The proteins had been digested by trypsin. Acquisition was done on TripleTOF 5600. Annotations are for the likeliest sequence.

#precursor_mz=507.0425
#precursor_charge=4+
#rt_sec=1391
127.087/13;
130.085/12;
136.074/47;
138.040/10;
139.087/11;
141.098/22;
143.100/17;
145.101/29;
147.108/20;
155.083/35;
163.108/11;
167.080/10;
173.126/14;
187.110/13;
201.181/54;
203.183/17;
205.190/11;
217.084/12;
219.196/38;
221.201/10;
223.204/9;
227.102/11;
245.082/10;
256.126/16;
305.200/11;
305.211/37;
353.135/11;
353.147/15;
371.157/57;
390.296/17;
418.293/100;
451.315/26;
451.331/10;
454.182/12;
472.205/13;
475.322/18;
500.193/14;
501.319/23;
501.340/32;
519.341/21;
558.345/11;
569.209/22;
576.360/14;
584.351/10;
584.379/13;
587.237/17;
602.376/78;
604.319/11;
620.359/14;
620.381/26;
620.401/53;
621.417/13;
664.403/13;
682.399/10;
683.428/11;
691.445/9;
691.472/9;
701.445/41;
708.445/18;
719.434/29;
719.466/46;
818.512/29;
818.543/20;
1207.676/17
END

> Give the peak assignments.
int. PGT	256.13
intact tag	305.21
int. PGTD	371.16
a(1)+	390.30
b(1)+	418.29
y(1)+	451.32
int. PGTDE	500.19
b(2)-H2O+	501.34
b(2)+	519.34
b(3)-H2O+	602.38
y(9)++	604.32
b(3)+	620.40
y(3)+	621.42
y(4)-NH3+	691.45
b(4)-H2O+	701.45
y(4)+	708.45
b(4)+	719.47
b(5)+	818.54
y(9)+	1207.68

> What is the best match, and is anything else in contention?
[iTRAQ8plex]-ITTVVPGTDESIGK[iTRAQ8plex] - 99%

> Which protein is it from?
ACT domain-containing protein (Ahy_A03g010705, A0A445DN93), residues 376 to 389; the same sequence is also encoded elsewhere (other genes: 1).